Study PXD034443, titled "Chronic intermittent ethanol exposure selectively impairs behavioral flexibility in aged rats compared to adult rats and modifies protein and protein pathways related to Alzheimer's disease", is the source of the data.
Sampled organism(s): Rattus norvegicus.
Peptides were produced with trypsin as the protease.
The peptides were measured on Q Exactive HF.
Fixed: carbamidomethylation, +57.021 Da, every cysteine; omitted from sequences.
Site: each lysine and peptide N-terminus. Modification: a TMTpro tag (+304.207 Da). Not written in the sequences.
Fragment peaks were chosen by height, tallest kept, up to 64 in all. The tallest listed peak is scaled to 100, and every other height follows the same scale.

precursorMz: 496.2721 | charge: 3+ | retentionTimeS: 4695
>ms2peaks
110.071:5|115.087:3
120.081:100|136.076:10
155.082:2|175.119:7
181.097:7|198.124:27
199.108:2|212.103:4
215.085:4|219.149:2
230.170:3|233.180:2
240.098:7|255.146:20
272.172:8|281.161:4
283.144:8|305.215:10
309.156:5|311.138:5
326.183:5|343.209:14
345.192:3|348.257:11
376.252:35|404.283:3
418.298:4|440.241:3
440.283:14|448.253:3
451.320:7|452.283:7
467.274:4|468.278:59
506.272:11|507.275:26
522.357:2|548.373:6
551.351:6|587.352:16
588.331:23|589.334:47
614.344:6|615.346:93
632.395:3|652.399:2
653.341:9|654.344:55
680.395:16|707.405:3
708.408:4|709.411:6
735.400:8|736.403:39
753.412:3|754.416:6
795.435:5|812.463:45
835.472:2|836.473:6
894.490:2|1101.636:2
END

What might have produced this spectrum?
APDFVFYAPR, probability 0.99

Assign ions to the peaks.
imm. F	120.081
b(1)	376.252
b(3)	588.331
y(2)-NH3	255.146
y(3)	343.209
a(1)	348.257
y(4)	506.272
imm. Y	136.076
tag ion	305.215
y(5)	653.341
b(4)	735.400
y(2)	272.172
y(1)	175.119
y(3)-NH3	326.183
a(4)	707.405

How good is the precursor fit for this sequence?
With a calculated m/z of 496.2720, the error comes to +0.3 ppm.

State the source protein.
Moesin (Msn, O35763), residues 264 to 273 (not unique: other genes encoding it, 2).

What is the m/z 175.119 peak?
Assignment for m/z 175.119: y(1), i.e. the last residue (R), charge 1+.

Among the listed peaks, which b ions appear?
b1, b3 and b4.